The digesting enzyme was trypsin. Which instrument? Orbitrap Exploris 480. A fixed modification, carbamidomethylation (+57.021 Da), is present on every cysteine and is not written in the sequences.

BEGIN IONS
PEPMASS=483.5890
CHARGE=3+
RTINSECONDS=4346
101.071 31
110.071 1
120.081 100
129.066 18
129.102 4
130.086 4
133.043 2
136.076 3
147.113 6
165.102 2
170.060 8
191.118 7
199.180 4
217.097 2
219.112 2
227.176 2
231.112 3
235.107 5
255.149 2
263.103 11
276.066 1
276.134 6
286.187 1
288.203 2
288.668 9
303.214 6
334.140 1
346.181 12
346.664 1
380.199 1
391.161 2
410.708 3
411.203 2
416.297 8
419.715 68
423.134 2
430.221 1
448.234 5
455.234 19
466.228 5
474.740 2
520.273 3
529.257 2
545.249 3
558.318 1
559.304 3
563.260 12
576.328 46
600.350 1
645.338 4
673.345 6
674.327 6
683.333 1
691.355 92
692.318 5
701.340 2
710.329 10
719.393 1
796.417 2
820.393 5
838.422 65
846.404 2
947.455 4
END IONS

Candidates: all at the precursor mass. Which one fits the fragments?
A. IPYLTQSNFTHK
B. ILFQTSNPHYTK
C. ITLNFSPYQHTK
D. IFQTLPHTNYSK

B

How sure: 0.99
Annotated peaks:
imm(F)	120.081
imm(Q)	101.071
y1	147.113
b6-NH3	673.345
y1-H2O	129.102
a2	199.180
y1-NH3	130.086
y8	947.455
y5	645.338
imm(Y)	136.076
y9-H2O++	529.257
y7	846.404
b2	227.176
imm(H)	110.071
y6++	380.199